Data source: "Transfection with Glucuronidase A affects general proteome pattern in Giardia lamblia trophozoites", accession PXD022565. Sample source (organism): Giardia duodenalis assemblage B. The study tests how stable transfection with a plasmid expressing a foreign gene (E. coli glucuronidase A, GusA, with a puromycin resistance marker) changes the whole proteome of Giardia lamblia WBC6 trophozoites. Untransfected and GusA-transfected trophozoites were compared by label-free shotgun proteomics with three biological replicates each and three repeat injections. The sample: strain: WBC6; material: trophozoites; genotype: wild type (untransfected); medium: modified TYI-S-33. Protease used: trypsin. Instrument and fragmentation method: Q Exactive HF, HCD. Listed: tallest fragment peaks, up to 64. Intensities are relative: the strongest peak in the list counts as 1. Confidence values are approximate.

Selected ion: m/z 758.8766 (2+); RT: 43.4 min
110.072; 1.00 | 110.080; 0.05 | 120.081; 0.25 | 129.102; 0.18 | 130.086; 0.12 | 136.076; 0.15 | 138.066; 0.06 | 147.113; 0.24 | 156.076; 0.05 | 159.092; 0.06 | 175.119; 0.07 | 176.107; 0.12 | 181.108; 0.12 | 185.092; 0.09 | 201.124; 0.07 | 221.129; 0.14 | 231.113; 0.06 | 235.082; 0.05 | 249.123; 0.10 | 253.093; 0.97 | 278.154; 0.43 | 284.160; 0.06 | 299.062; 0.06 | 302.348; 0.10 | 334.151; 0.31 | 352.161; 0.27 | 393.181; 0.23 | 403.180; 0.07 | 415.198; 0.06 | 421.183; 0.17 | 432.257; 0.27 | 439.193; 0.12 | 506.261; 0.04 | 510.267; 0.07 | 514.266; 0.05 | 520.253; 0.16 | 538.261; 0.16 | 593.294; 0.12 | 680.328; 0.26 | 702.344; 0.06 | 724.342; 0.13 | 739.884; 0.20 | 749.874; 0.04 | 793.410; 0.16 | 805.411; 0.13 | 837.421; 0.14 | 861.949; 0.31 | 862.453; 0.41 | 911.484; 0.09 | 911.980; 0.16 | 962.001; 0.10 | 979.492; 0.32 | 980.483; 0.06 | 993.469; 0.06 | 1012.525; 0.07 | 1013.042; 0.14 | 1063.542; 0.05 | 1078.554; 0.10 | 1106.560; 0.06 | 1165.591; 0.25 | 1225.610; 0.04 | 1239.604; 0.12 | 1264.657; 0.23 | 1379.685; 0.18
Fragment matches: 110.072 = imm(H) | 129.102 = y1-H2O | 130.086 = y1-NH3 | 147.113 = y1 | 159.092 = imm(W) | 201.124 = internal-LS | 235.082 = b2-H2O | 253.093 = b2 | 278.154 = y2 | 334.151 = b3-H2O | 352.161 = b3 | 393.181 = y3 | 403.180 = internal-SSID | 421.183 = b4-H2O | 439.193 = b4 | 506.261 = y4 | 510.267 = a5 | 520.253 = b5-H2O | 538.261 = b5 | 593.294 = y5 | 680.328 = y6 | 724.342 = b6 | 749.874 = precursor-H2O^2+ | 793.410 = y7 | 837.421 = b7 | 979.492 = y8 | 993.469 = b9-H2O | 1078.554 = y9 | 1106.560 = b10-H2O | 1165.591 = y10 | 1239.604 = b11 | 1264.657 = y11 | 1379.685 = y12
Call: HDVSVWLSSIDMK
Est. probability: 99%
Mods: none | Error: -0.3 ppm | Matched intensity: 65% | Bonds covered: 12 of 12 | Organism: Giardia duodenalis | Measured neutral mass: 1515.739 Da